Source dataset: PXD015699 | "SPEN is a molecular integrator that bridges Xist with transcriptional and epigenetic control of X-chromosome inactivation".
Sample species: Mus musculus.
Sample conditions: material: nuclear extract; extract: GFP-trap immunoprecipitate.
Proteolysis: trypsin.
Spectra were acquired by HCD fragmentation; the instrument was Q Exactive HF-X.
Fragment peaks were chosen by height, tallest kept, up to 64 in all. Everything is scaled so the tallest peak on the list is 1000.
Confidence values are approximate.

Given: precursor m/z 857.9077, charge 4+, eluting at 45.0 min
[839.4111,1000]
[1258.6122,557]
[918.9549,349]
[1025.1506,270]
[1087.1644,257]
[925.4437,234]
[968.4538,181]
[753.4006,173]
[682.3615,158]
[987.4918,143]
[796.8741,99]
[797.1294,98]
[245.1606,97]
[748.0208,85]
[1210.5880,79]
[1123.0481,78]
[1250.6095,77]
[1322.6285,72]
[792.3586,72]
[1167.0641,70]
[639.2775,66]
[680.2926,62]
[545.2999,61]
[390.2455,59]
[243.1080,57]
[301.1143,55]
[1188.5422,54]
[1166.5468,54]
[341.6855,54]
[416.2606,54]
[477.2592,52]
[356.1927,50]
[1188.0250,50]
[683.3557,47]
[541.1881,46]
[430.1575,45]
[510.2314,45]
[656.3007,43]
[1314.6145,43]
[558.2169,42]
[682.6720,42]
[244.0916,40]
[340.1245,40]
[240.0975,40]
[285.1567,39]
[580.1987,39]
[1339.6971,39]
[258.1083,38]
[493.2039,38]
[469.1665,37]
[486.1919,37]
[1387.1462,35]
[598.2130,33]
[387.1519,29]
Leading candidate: AVGQGNEEQPSSAEAHPERDGSLETVAHELQR [fairly high, 90%]
Modified residues: none | Chemical formula: C140H222N46O55 | Explained intensity: 65% | Backbone bonds with an ion: 14 of 31
Peak labels:
240.0975: internal EQ-H2O
243.1080: internal GQG
244.0916: internal NE
258.1083: internal EQ
285.1567: internal VGQ
301.1143: internal GNE
341.6855: y5²⁺
356.1927: b4
387.1519: internal EEQ
416.2606: y3
430.1575: internal GNEE
477.2592: y8²⁺
510.2314: b6-NH3
545.2999: y4
639.2775: b7-NH3
656.3007: b7
682.3615: y5
753.4006: y6
839.4111: y23³⁺
918.9549: y16²⁺
987.4918: y17²⁺
1025.1506: y28³⁺
1123.0481: y20²⁺
1166.5468: y21²⁺
1258.6122: y23²⁺
1322.6285: y24²⁺
1339.6971: y12
1387.1462: y25²⁺